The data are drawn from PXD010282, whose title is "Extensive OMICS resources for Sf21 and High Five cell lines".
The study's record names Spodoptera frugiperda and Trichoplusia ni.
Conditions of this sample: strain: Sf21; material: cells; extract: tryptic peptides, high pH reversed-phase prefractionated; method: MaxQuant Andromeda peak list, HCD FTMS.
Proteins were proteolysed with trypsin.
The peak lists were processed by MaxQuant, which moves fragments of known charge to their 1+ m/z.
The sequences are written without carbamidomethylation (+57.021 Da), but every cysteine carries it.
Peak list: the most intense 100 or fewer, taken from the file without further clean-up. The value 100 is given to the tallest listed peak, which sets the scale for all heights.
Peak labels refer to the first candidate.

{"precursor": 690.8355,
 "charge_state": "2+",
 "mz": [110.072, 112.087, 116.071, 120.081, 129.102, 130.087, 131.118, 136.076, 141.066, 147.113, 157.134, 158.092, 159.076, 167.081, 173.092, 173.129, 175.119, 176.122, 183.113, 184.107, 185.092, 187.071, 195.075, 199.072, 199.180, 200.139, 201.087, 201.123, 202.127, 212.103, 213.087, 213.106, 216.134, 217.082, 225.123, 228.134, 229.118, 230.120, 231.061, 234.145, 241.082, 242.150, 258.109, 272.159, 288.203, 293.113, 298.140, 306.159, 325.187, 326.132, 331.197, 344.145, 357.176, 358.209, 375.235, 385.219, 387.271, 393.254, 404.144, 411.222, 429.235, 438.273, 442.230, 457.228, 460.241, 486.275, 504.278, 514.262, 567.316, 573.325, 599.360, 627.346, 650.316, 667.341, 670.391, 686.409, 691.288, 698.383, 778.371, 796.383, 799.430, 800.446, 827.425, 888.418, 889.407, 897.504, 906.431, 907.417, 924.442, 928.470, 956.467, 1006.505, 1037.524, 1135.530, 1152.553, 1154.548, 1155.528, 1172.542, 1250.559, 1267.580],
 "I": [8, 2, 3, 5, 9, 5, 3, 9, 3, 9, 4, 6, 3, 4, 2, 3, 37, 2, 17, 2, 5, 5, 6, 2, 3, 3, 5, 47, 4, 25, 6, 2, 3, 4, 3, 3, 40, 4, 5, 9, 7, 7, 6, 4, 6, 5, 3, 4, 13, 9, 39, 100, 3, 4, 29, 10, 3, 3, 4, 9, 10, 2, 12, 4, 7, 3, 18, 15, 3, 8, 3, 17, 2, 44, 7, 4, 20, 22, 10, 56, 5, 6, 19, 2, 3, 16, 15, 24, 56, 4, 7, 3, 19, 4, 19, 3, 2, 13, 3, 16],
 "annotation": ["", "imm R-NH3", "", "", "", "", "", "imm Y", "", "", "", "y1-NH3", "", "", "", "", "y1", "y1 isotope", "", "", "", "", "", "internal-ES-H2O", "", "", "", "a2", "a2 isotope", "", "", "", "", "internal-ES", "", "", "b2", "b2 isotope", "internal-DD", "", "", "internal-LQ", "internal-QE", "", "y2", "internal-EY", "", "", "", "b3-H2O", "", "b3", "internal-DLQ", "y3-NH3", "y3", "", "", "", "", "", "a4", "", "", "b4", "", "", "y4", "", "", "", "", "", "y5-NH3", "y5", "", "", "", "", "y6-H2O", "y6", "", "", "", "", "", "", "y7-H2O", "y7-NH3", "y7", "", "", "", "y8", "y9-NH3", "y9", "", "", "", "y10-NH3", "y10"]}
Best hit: LDDLQEYESIR
Confidence: very high, 99%
PTMs: none
Formula: C59H93N15O23
Precursor error: -0.3 ppm
Matched intensity: 58%
Backbone bonds with an ion: 10 of 10
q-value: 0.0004
Neutral mass: 1379.656 Da
Order not shown by the fragments: none